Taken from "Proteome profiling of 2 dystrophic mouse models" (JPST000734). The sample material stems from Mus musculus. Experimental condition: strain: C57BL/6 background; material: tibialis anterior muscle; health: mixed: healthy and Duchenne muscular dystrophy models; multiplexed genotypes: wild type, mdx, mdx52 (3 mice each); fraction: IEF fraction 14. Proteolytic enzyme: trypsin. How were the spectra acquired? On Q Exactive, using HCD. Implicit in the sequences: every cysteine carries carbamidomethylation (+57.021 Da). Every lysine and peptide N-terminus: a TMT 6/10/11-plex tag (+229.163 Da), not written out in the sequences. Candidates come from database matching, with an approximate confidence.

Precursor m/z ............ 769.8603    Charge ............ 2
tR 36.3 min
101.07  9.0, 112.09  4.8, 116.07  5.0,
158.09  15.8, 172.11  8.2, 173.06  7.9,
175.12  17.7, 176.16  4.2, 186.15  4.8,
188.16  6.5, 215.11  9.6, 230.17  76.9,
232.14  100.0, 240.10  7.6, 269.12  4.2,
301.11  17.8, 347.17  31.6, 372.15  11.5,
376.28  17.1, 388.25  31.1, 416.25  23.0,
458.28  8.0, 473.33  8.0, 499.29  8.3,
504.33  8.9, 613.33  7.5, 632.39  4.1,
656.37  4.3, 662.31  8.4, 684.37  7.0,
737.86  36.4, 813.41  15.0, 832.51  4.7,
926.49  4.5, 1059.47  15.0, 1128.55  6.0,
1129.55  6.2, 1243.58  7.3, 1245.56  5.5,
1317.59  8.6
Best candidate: WM(+15.99)GGAELSDDGR
Reliability: fairly high
Other contenders: nothing close
Modifications: oxidation on M2
Molecular formula: C61[13C]4H100N17[15N]O23S
Monoisotopic mass: 1537.7034 Da
Error: +1.7 ppm
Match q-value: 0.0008
From protein: Prolyl endopeptidase (Prep, Q9QUR6)
Species: Mus musculus
Neutral mass: 1537.706 Da
Order not shown by the fragments: M2-E6, L7-D9
Matched peaks:
101.07  9.0 ?, 112.09  4.8 immonium R-NH3, 116.07  5.0 ?,
158.09  15.8 y1-NH3, 172.11  8.2 ?, 173.06  7.9 int(DG),
175.12  17.7 y1, 176.16  4.2 ?, 186.15  4.8 ?,
188.16  6.5 ?, 215.11  9.6 y2-NH3, 230.17  76.9 whole tag,
232.14  100.0 y2, 240.10  7.6 ?, 269.12  4.2 ?,
301.11  17.8 ?, 347.17  31.6 y3, 372.15  11.5 ?,
376.28  17.1 ?, 388.25  31.1 a1, 416.25  23.0 b1,
458.28  8.0 ?, 473.33  8.0 ?, 499.29  8.3 b2-CH4SO,
504.33  8.9 ?, 613.33  7.5 b4-CH4SO, 632.39  4.1 ?,
656.37  4.3 ?, 662.31  8.4 y6, 684.37  7.0 b5-CH4SO,
737.86  36.4 precursor-CH4SO++, 813.41  15.0 b6-CH4SO, 832.51  4.7 ?,
926.49  4.5 b7-CH4SO, 1059.47  15.0 y11-CH4SO, 1128.55  6.0 b9-CH4SO,
1129.55  6.2 b9-CH4SO 13C, 1243.58  7.3 b10-CH4SO, 1245.56  5.5 ?,
1317.59  8.6 ?